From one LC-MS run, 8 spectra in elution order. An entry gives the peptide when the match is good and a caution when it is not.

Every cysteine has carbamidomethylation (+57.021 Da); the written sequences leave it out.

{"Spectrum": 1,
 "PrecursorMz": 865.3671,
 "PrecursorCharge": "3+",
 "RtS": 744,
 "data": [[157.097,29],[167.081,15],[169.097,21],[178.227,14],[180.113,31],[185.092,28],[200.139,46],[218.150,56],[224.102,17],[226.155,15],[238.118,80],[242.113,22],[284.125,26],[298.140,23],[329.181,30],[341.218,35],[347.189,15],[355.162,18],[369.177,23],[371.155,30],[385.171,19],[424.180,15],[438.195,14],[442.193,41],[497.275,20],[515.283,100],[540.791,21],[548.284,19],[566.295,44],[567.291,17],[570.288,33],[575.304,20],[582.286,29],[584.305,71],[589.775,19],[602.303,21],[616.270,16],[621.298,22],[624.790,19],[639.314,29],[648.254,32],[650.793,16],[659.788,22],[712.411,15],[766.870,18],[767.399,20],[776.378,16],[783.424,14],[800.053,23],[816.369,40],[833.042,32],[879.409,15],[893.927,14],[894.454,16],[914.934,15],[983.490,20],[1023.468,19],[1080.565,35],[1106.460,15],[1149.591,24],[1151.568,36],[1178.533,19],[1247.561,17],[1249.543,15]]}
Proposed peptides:
- APEGKWS[Phospho]CPHCEKEGVQWEAK as its M+1 isotope - very low, 15%
- APEGKWS[Phospho]CPHCEKEGVQ[Deamidated]WEAK - very low, 10%
Peak assignments, assuming the first: 169.097 [b2], 200.139 [y2-H2O], 218.150 [y2], 298.140 [b3], 329.181 [y3-H2O], 347.189 [y3], 355.162 [b4], 602.303 [y10(2+)]

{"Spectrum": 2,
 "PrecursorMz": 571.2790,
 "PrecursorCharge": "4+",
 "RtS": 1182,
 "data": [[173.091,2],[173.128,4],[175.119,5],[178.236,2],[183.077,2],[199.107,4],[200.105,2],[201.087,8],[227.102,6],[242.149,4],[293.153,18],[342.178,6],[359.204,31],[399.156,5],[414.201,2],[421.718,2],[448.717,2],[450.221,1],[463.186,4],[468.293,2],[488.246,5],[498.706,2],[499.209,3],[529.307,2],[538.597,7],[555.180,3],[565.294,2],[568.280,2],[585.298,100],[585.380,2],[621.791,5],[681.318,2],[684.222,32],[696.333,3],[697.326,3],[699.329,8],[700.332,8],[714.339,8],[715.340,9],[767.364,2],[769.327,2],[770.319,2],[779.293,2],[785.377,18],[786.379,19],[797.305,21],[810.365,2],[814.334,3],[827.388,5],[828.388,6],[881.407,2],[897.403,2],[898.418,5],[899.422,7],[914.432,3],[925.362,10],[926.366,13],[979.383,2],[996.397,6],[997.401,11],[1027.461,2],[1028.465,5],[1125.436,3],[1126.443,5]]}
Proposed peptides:
- AEEMALS[Phospho]LARAVAGGDEQAAIK as its M+1 isotope - very low, 30%
- RGSGQDLAGPAPETLEQTEGATP - very low, 15%
Peak assignments, assuming the first: 173.091 [a2], 183.077 [b2-H2O], 201.087 [b2], 565.294 [y12(2+)], 697.326 [b13(2+)], 827.388 [b8-H3PO4], 828.388 [b8-H3PO4 isotope], 898.418 [b9-H3PO4], 899.422 [b9-H3PO4 isotope], 925.362 [b8], 926.366 [b8 isotope], 996.397 [b9], 997.401 [b9 isotope]

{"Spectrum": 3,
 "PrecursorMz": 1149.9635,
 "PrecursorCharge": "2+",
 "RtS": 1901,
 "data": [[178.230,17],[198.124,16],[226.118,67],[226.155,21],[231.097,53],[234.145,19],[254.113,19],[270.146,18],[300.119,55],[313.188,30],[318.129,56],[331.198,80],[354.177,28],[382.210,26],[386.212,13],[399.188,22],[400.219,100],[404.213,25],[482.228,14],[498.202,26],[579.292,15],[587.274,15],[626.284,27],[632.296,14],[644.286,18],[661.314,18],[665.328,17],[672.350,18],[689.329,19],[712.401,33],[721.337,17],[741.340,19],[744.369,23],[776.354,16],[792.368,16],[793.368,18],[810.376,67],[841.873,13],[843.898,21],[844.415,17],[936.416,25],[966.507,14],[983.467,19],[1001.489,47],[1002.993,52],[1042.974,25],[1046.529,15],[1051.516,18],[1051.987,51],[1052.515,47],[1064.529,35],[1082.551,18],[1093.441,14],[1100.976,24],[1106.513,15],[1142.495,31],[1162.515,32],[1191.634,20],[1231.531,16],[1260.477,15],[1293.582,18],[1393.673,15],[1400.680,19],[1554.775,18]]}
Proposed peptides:
- TESVTSGPLS[Phospho]PEGS[Phospho]PSKS[Phospho]PSK - moderate, 75%
- TESVTS[Phospho]GPLSPEGS[Phospho]PSKS[Phospho]PSK - very low, 5%
- TESVT[Phospho]SGPLSPEGS[Phospho]PSKS[Phospho]PSK - very low, 5%
Source protein: Beta-adducin (Add2, Q9QYB8)
Peak assignments, assuming the first: 231.097 [b2], 234.145 [y2], 300.119 [b3-H2O], 313.188 [y3-H2O], 318.129 [b3], 331.198 [y3], 399.188 [b4-H2O], 400.219 [y4-H3PO4], 498.202 [y4], 587.274 [b6-H2O], 626.284 [y5], 644.286 [b7-H2O], 712.401 [y7-H3PO4], 741.340 [b8-H2O], 792.368 [y7-H2O], 810.376 [y7], 936.416 [y9-H3PO4], 1100.976 [precursor-H3PO4(2+)], 1162.515 [y11-H3PO4], 1260.477 [y11]

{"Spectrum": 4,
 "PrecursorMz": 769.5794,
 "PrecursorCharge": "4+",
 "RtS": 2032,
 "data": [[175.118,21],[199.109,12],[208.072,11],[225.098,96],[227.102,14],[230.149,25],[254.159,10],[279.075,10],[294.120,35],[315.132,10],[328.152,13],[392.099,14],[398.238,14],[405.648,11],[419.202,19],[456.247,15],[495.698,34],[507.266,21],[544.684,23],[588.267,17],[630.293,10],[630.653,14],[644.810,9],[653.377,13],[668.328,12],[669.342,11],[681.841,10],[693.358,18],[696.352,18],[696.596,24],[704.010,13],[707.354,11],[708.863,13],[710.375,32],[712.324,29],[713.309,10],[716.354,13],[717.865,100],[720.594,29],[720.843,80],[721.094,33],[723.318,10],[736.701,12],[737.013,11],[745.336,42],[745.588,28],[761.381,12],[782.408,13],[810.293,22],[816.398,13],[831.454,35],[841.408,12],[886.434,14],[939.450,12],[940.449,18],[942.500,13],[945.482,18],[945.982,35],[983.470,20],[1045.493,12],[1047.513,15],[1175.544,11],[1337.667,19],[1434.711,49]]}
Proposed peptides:
- SHS[Phospho]PTHT[Phospho]PT[Phospho]PETKPPTEDELHQQIK - moderate, 65%
- SHS[Phospho]PT[Phospho]HTPT[Phospho]PETKPPTEDELHQQIK - very low, 20%
Source protein: Regulator of G-protein signaling 7 (Rgs7, O54829)
Peak assignments, assuming the first: 225.098 [b2], 294.120 [b3-H3PO4], 328.152 [int(PET)], 392.099 [b3], 405.648 [b7-H3PO4(2+)], 456.247 [int(PETK)], 507.266 [int(LHQQ)], 544.684 [b9-H3PO4(2+)], 630.653 [y16(3+)], 653.377 [y5], 669.342 [y11(2+)], 708.863 [y12-H2O(2+)], 717.865 [y12(2+)], 810.293 [b7-H3PO4], 945.482 [y16(2+)], 945.982 [y16(2+) isotope], 1337.667 [y11], 1434.711 [y12]

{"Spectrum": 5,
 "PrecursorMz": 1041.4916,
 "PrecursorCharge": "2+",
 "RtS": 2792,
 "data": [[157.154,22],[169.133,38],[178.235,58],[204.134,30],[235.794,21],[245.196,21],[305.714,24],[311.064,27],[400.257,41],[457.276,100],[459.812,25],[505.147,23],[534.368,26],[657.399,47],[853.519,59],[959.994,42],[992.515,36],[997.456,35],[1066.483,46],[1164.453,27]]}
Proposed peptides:
- RM[Oxidation]SDAQVQT[Phospho]DPVSIGPVGK as its M+1 isotope - low, 45%
- RM[Oxidation]S[Phospho]DAQVQTDPVSIGPVGK as its M+1 isotope - low, 45%
Source protein: Breast carcinoma-amplified sequence 1 homolog (Bcas1, Q80YN3)
Peak assignments, assuming the first: 204.134 [y2], 400.257 [y4], 457.276 [y5], 657.399 [y7], 853.519 [y9]

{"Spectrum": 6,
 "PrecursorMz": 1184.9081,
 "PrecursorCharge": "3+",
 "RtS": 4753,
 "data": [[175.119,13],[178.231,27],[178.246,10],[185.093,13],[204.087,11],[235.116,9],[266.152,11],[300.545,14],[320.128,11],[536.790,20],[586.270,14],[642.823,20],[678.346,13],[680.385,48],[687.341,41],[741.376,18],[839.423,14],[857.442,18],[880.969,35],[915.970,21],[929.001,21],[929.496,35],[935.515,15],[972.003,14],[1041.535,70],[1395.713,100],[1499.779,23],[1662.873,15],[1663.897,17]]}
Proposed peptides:
- RLNNLS[Phospho]PASHLASSS[Phospho]PPPGLPSGLPSGLPSGSPSR as its M+1 isotope - low, 60%
- RLNNLS[Phospho]PASHLAS[Phospho]SSPPPGLPSGLPSGLPSGSPSR as its M+1 isotope - very low, 15%
- RLNNLS[Phospho]PASHLASS[Phospho]SPPPGLPSGLPSGLPSGSPSR as its M+1 isotope - very low, 10%
Source protein: SRC kinase signaling inhibitor 1 (Srcin1, Q9QWI6)
Peak assignments, assuming the first: 175.119 [y1], 185.093 [int(PS)], 536.790 [b10-H3PO4(2+)], 680.385 [b6-H3PO4], 687.341 [y7], 839.423 [y9-H2O], 857.442 [y9], 929.001 [y20(2+)], 929.496 [y20(2+) isotope], 935.515 [b9-H3PO4], 1041.535 [y11], 1395.713 [y15], 1662.873 [y18]

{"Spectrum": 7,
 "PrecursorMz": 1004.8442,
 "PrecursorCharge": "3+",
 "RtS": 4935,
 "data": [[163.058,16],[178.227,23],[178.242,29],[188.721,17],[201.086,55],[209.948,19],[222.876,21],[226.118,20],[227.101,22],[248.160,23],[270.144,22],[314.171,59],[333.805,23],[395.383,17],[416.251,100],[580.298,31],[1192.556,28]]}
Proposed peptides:
- AELVVIEDAATPREPAPLNGS[Phospho]AAELPATK as its M+2 isotope - very low, 25%
- AELVVIEDAAT[Phospho]PREPAPLNGSAAELPATK as its M+2 isotope - very low, 25%
- AELVVIEDAAT[Phospho]PREPAPLN[Deamidated]GSAAELPATK as its M+1 isotope - very low, 5%
Peak assignments, assuming the first: 201.086 [b2], 227.101 [int(EP)], 248.160 [y2], 270.144 [int(ATP)], 314.171 [b3], 416.251 [y4]

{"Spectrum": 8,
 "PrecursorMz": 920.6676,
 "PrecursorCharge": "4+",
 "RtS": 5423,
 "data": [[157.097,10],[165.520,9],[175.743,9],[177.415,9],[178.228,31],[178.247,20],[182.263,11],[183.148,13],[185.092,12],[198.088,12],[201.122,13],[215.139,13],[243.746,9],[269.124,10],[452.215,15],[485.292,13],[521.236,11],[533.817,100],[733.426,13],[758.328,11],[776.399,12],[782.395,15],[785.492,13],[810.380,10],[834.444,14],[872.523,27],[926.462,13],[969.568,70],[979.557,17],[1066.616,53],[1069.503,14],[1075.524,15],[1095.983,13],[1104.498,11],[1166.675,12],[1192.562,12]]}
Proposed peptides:
- SPS[Phospho]FPIHEEDEEKLS[Phospho]EDSDAPLPPSGVELVLR as its M+1 isotope - very low, 15%
- SPS[Phospho]FPIHEEDEEKLSEDS[Phospho]DAPLPPSGVELVLR as its M+1 isotope - very low, 15%
- SPSFPIHEEDEEKLS[Phospho]EDS[Phospho]DAPLPPSGVELVLR as its M+1 isotope - very low, 10%
- S[Phospho]PSFPIHEEDEEKLS[Phospho]EDSDAPLPPSGVELVLR as its M+1 isotope - very low, 5%
Peak assignments, assuming the first: 157.097 [a2], 185.092 [b2], 485.292 [y9(2+)], 533.817 [y10(2+)], 785.492 [y7], 872.523 [y8], 969.568 [y9], 1066.616 [y10]

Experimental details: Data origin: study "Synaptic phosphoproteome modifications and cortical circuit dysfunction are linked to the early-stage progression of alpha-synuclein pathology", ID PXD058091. Taxonomy: Mus musculus. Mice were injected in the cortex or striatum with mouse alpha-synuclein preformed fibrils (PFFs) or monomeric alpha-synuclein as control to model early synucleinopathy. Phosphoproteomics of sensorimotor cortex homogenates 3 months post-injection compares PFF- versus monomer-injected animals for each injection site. Experimental condition: strain: C57; material: sensorimotor cortex homogenate; treatment: alpha-synuclein preformed fibrils; time: 3 months post-injection; extract: phosphopeptide enrichment (PolyMAC). Protease for the digest: trypsin. Instrument used: Orbitrap Fusion Lumos. Fragmentation used: HCD.